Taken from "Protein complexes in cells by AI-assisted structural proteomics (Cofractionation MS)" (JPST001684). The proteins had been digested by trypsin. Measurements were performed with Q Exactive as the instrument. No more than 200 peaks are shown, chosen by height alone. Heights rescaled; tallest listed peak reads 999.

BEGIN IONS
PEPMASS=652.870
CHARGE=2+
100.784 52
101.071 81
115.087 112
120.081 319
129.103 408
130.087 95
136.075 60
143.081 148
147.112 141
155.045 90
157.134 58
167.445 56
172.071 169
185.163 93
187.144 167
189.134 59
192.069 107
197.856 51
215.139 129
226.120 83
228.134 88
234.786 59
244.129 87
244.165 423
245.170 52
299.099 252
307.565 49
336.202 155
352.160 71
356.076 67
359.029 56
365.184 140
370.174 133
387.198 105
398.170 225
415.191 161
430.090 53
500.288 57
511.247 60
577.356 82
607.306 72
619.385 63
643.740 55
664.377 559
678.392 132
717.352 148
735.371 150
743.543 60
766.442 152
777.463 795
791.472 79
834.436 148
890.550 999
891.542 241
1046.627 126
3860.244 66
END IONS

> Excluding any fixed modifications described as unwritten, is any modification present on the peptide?
Yes, the peptide bears methylation on R12.

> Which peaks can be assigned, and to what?
101.071 = immonium Q, 120.081 = immonium F, 155.045 = b2-NH3, 172.071 = b2, 189.134 = y1, 226.120 = internal SGV-H2O, 244.129 = internal SGV, 299.099 = b4-NH3, 336.202 = y2, 387.198 = a5, 398.170 = b5-NH3, 415.191 = b5, 511.247 = b6-NH3, 577.356 = y4, 664.377 = y5, 777.463 = y6, 890.550 = y7, 1046.627 = y9

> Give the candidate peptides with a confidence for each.
GNSGVILSQLFR(+14.02)
Est. probability: 90%